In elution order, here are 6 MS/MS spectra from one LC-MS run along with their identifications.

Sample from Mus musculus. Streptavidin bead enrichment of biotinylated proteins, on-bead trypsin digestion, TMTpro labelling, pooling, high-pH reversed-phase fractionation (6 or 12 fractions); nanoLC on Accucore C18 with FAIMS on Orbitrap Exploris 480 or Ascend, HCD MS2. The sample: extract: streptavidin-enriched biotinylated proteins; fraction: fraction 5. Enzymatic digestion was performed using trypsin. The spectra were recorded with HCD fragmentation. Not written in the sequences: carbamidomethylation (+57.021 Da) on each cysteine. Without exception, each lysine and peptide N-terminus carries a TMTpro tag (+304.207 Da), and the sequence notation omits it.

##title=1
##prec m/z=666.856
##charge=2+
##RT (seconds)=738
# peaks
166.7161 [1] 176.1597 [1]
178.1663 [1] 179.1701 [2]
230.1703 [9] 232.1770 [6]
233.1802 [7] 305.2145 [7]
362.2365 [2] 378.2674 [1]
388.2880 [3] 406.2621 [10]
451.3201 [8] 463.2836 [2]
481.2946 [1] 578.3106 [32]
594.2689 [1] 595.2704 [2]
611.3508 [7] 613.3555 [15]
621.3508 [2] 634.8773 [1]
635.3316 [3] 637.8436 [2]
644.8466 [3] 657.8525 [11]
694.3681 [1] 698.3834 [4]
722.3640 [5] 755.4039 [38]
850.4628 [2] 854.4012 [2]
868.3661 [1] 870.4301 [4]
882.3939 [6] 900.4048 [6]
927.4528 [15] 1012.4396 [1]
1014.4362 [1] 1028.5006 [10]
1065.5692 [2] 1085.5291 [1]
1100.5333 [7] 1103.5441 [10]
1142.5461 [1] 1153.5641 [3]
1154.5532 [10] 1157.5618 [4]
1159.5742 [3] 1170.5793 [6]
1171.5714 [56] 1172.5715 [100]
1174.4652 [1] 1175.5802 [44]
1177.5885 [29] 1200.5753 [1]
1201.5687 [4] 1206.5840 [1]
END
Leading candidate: TGDGSCK
Assignment confidence: firm
Intensity explained: 30%; Protein's organism: Mus musculus; Stretches of unproven order: none
Peak labels: 305.2145 -> intact tag, 378.2674 -> a1, 406.2621 -> b1, 451.3201 -> y1, 463.2836 -> b2, 578.3106 -> b3, 611.3508 -> y2, 635.3316 -> b4, 657.8525 -> precursor-H2O++, 694.3681 -> a5, 698.3834 -> y3, 722.3640 -> b5, 755.4039 -> y4, 854.4012 -> a6, 870.4301 -> y5, 882.3939 -> b6, 927.4528 -> y6

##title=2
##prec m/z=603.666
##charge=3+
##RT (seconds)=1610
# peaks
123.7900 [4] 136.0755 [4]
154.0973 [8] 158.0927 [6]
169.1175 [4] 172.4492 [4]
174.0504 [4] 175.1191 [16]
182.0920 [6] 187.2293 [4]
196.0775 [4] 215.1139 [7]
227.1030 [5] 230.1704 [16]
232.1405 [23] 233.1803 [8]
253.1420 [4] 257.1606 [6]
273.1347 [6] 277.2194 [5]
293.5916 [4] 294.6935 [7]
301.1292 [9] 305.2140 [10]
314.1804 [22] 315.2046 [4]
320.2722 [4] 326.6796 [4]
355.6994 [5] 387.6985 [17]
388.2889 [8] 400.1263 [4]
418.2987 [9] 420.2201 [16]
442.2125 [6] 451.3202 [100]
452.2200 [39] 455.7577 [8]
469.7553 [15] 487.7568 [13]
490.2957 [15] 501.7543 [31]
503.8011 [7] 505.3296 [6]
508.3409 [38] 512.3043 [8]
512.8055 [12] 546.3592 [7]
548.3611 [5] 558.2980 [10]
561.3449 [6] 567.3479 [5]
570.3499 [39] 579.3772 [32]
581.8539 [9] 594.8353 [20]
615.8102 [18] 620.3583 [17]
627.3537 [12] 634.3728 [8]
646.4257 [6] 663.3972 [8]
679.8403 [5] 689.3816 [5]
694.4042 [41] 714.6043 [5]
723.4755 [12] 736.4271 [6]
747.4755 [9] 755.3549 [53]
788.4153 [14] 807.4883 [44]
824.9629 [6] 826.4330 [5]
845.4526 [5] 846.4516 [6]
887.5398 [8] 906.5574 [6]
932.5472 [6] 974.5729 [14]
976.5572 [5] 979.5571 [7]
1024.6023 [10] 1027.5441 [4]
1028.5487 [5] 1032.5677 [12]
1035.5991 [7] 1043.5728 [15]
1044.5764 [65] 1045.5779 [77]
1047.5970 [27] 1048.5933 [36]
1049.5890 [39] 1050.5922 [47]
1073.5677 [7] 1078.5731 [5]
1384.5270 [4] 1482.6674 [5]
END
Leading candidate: ANHM(ox)EVLDAGK
Assignment confidence: firm
Intensity explained: 32%; Protein's organism: Mus musculus; Stretches of unproven order: A1-N2
Peak labels: 305.2140 -> intact tag, 314.1804 -> b3++, 387.6985 -> b4++, 451.3202 -> y1, 452.2200 -> b5++, 490.2957 -> b2, 501.7543 -> b6++, 508.3409 -> y2, 558.2980 -> b7++, 579.3772 -> y3, 615.8102 -> b8++, 627.3537 -> b3, 679.8403 -> b10++, 694.4042 -> y4, 807.4883 -> y5, 906.5574 -> y6, 1035.5991 -> y7

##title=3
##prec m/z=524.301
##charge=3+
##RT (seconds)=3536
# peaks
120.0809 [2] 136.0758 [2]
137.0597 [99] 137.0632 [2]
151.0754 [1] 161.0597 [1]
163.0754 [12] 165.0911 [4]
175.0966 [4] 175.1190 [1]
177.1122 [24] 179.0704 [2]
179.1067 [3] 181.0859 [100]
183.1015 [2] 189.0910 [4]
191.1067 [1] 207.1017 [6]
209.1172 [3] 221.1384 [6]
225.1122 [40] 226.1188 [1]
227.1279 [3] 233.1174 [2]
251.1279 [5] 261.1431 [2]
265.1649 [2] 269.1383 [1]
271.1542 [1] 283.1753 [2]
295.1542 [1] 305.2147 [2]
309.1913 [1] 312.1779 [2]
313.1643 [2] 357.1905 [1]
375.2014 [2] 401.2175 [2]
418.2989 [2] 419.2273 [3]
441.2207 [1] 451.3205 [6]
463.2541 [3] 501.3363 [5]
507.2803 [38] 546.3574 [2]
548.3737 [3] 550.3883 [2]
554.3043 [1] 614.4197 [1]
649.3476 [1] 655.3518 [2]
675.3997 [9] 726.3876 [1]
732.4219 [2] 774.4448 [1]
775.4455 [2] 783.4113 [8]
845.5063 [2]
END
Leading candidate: LQELGATLEHR
Assignment confidence: good
Intensity explained: 8%; Protein's organism: Mus musculus; Stretches of unproven order: none
Peak labels: 175.1190 -> y1, 295.1542 -> y2-NH3, 305.2147 -> intact tag, 312.1779 -> y2, 418.2989 -> b1, 441.2207 -> y3, 546.3574 -> b2, 554.3043 -> y4, 655.3518 -> y5, 675.3997 -> b3, 726.3876 -> y6, 783.4113 -> y7, 845.5063 -> b5

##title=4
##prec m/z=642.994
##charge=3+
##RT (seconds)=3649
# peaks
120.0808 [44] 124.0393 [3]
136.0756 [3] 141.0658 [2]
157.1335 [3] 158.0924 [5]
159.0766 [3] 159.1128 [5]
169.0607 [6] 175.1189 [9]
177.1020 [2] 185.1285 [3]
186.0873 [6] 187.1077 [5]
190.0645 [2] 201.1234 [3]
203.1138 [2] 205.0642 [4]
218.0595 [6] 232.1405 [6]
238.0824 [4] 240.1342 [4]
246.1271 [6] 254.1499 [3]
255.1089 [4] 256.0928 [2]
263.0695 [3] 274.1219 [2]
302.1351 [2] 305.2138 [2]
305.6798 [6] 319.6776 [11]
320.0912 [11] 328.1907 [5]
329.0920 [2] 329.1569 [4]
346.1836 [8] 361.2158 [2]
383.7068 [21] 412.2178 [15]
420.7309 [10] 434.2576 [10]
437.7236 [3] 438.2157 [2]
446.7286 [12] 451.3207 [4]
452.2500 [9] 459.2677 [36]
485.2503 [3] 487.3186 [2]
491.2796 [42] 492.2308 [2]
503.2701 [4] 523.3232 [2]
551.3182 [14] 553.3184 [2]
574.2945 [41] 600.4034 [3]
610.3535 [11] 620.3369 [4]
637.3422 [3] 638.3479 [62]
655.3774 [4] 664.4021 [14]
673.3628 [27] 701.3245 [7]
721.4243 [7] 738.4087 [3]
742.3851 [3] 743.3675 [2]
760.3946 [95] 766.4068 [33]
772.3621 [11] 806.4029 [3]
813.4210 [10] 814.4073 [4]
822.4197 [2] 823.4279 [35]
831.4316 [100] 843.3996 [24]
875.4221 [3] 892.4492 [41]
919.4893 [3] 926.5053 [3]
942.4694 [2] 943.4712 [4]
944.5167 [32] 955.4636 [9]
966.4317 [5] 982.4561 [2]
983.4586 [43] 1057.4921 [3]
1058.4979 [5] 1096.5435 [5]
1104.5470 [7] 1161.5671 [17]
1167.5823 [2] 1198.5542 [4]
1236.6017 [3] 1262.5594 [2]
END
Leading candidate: EGFQGCLASVDLNGR
Assignment confidence: firm
Intensity explained: 70%; Protein's organism: Mus musculus; Stretches of unproven order: none
Peak labels: 120.0808 -> immonium F, 141.0658 -> AS-H2O internal, 157.1335 -> LA-CO internal, 158.0924 -> y1-NH3, 159.0766 -> AS internal, 159.1128 -> SV-CO internal, 175.1189 -> y1, 185.1285 -> LA internal, 186.0873 -> QG internal, 187.1077 -> SV internal, 190.0645 -> GC-CO internal, 218.0595 -> GC internal, 232.1405 -> y2, 246.1271 -> CL-CO internal, 274.1219 -> CL internal, 302.1351 -> SVD internal, 305.2138 -> intact tag, 329.1569 -> y3-NH3, 346.1836 -> y3, 434.2576 -> b1, 459.2677 -> y4, 491.2796 -> b2, 574.2945 -> y5, 610.3535 -> a3, 620.3369 -> b3-H2O, 638.3479 -> b3, 673.3628 -> y6, 738.4087 -> a4, 742.3851 -> y7-H2O, 743.3675 -> y7-NH3, 760.3946 -> y7, 766.4068 -> b4, 806.4029 -> b5-NH3, 813.4210 -> y8-H2O, 814.4073 -> y8-NH3, 823.4279 -> b5, 831.4316 -> y8, 926.5053 -> y9-H2O, 944.5167 -> y9, 955.4636 -> a6, 966.4317 -> b6-NH3, 983.4586 -> b6, 1096.5435 -> b7, 1104.5470 -> y10, 1161.5671 -> y11, 1167.5823 -> b8, 1236.6017 -> b9-H2O
Probably mixed in: M(ox)VIGM(ox)DVAASEFYR [z=3] - 485.2503 -> y3, 551.3182 -> b2, 664.4021 -> b3, 701.3245 -> y5, 721.4243 -> b4, 772.3621 -> y6, 843.3996 -> y7, 942.4694 -> y8, 1057.4921 -> y9

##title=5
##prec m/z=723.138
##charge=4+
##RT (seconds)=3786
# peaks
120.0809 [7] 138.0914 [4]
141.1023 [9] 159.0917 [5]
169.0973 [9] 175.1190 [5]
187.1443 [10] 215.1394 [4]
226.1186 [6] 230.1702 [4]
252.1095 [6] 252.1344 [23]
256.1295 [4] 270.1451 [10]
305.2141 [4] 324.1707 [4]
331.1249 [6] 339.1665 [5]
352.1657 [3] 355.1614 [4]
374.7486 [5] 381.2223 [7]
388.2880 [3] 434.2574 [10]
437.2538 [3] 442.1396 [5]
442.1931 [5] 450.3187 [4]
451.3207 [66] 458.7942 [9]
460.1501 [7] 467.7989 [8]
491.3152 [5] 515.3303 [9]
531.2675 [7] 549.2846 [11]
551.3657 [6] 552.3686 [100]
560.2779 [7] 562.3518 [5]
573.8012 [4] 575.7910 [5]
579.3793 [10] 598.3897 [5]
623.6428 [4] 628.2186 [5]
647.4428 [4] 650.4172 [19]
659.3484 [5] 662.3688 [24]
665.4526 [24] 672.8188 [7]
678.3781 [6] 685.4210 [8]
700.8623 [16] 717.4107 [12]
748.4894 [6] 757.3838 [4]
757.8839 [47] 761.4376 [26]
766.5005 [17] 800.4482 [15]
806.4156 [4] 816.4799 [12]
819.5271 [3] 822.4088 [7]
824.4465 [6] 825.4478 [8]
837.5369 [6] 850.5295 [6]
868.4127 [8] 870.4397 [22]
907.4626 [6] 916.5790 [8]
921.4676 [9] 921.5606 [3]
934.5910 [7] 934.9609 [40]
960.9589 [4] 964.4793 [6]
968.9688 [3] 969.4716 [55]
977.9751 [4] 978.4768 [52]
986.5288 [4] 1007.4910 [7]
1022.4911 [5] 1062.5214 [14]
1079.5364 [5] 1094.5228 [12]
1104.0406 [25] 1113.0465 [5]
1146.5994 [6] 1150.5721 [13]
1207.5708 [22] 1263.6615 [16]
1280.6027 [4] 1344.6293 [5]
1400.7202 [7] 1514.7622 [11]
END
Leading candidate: EDLVCSAALHNPQESPATLTK
Assignment confidence: firm
Intensity explained: 68%; Protein's organism: Mus musculus; Stretches of unproven order: S6-A7
Peak labels: 141.1023 -> PA-CO internal, 169.0973 -> PA internal, 187.1443 -> TL-CO internal, 215.1394 -> TL internal, 226.1186 -> PQ internal, 252.1095 -> HN internal, 252.1344 -> PAT-H2O internal, 256.1295 -> SPA internal, 270.1451 -> PAT internal, 305.2141 -> intact tag, 355.1614 -> PQE internal, 374.7486 -> y4-H2O++, 434.2574 -> b1, 442.1931 -> PQES internal, 451.3207 -> y1, 458.7942 -> y6-H2O++, 467.7989 -> y6++, 549.2846 -> b2, 552.3686 -> y2, 647.4428 -> y3-H2O, 662.3688 -> b3, 665.4526 -> y3, 700.8623 -> b10++, 748.4894 -> y4-H2O, 757.8839 -> b11++, 761.4376 -> b4, 766.5005 -> y4, 806.4156 -> b12++, 819.5271 -> y5-H2O, 837.5369 -> y5, 870.4397 -> b13++, 916.5790 -> y6-H2O, 921.4676 -> b5, 934.5910 -> y6, 934.9609 -> b14++, 969.4716 -> b15-H2O++, 978.4768 -> b15++, 1062.5214 -> b17++, 1079.5364 -> b7, 1104.0406 -> b18-H2O++, 1113.0465 -> b18++, 1150.5721 -> b8, 1263.6615 -> b9, 1400.7202 -> b10, 1514.7622 -> b11
Probably mixed in: EPFFHGQDNYDQLVR [z=3] - 175.1190 -> y1, 515.3303 -> y4, 678.3781 -> b3, 825.4478 -> b4, 907.4626 -> y7, 1022.4911 -> y8, 1207.5708 -> y10, 1344.6293 -> y11

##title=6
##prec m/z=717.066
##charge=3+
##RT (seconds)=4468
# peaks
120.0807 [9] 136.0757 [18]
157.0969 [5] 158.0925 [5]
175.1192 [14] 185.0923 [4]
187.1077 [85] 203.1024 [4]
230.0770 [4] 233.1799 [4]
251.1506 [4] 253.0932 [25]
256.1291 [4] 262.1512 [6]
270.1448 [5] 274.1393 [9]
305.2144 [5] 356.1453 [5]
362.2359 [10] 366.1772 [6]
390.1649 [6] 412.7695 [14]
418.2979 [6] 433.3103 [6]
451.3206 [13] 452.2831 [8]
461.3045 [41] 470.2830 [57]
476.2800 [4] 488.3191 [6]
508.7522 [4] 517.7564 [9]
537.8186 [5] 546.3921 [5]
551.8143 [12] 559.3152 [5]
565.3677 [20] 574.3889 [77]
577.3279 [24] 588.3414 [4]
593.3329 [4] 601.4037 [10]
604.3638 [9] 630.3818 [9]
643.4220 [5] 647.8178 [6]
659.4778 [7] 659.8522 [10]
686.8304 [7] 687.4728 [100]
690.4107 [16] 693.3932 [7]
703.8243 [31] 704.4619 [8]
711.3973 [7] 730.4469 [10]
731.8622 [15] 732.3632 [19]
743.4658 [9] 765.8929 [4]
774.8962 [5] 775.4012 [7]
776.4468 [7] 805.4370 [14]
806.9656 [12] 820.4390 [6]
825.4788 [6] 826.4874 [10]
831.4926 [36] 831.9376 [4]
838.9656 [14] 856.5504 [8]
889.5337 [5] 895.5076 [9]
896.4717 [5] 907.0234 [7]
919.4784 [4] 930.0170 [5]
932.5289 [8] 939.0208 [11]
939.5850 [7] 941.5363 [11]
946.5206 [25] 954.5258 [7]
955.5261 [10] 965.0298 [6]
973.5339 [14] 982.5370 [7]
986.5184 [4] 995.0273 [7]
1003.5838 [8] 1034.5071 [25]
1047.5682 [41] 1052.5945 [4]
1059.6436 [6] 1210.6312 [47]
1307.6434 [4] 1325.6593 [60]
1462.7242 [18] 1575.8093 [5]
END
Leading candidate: GVILHDYTDTELLLSR
Assignment confidence: firm
Intensity explained: 55%; Protein's organism: Mus musculus; Stretches of unproven order: none
Peak labels: 136.0757 -> immonium Y, 158.0925 -> y1-NH3, 175.1192 -> y1, 251.1506 -> LH internal, 253.0932 -> HD internal, 262.1512 -> y2, 305.2144 -> intact tag, 362.2359 -> b1, 366.1772 -> LHD internal, 412.7695 -> b5++, 433.3103 -> a2, 461.3045 -> b2, 470.2830 -> b6++, 488.3191 -> y4, 546.3921 -> a3, 551.8143 -> b7++, 574.3889 -> b3, 593.3329 -> b8-H2O++, 601.4037 -> y5, 659.4778 -> a4, 659.8522 -> b9++, 687.4728 -> b4, 711.3973 -> precursor-NH3+++, 730.4469 -> y6, 731.8622 -> y12++, 732.3632 -> y12++ isotope, 765.8929 -> b11-H2O++, 774.8962 -> b11++, 775.4012 -> b11++ isotope, 831.4926 -> y7, 946.5206 -> y8, 1047.5682 -> y9, 1210.6312 -> y10, 1307.6434 -> y11-H2O, 1325.6593 -> y11, 1462.7242 -> y12, 1575.8093 -> y13